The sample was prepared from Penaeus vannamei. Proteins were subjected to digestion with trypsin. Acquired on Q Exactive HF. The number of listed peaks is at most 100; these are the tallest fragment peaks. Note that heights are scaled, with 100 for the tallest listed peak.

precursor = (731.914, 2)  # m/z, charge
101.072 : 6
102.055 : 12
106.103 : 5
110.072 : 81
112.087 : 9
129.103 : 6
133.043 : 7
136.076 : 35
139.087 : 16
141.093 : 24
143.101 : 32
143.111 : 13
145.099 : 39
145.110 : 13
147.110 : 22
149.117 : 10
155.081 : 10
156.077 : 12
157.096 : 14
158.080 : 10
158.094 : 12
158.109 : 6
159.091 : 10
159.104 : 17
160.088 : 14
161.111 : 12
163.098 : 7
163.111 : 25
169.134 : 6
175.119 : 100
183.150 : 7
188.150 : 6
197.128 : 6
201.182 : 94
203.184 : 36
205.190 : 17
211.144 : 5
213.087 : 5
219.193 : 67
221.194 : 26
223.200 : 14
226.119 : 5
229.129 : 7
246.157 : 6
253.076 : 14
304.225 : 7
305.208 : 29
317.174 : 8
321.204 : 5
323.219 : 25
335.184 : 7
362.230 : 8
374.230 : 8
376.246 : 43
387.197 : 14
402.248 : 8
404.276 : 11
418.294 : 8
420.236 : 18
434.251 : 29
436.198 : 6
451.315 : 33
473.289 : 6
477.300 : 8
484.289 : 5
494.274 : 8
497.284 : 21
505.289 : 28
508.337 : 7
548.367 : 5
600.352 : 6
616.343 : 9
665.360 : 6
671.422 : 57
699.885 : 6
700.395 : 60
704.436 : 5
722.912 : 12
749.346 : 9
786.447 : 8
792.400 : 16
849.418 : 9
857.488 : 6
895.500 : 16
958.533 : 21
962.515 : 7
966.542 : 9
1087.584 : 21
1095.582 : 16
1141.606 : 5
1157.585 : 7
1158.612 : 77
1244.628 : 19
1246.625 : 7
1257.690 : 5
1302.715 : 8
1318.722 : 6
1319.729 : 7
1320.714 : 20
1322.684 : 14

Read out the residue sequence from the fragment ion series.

Precursor m/z 731.914, charge 2+, neutral mass 1461.813 Da.

Start at 19.018 (water plus a proton) and follow the y series from the C-terminus:
y1 175.119: +156.101 = R
y2 246.157: +71.038 = A
y ion 402.248: +156.091 = a gap that fits R, or G + V (order open)
y ion 671.422: +269.174 = a gap that fits L/I + R (order open)
y ion 786.447: +115.025 = D
y ion 857.488: +71.041 = A
y ion 958.533: +101.045 = T
y ion 1087.584: +129.051 = E
Interval from the last y ion to the full peptide (MH+): 375.24 = A with the terminal +304.21

The b series is read from the N-terminus and starts from a proton (1.007):
b1 376.246: +375.239 = A with the terminal +304.21
b2 505.289: +129.043 = E
b ion 792.400: +287.111 = a gap that fits T + W (order open)
b ion 849.418: +57.018 = G
b ion 962.515: +113.097 = L/I

Between the cleavages of b 962.515 and y 402.248, by the precursor mass: 99.06 = V

Sequence with mass gaps: [iTRAQ8plex]-AETADGLV<156.091>AR. Any L could be I.

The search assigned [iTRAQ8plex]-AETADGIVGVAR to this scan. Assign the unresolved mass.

The gap of 156.091 is GV, calculated 156.090.
Total: 1461.809 Da calculated, 1461.813 Da from the precursor.

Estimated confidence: 99%
Labelled peaks:
m/z 175.119: y(1)
m/z 671.422: y(7)
m/z 376.246: b(1)
m/z 505.289: b(2)
m/z 958.533: y(10)
m/z 1087.584: y(11)
m/z 420.236: y(9)-H2O++
m/z 792.400: b(5)
m/z 102.055: imm. E
m/z 722.912: prec-H2O++
m/z 158.094: y(1)-NH3
m/z 849.418: b(6)
m/z 112.087: imm. R-NH3
m/z 402.248: y(4)
m/z 477.300: a(2)
m/z 786.447: y(8)
m/z 229.129: y(2)-NH3
m/z 962.515: b(7)
m/z 857.488: y(9)
m/z 246.157: y(2)
m/z 484.289: y(5)-NH3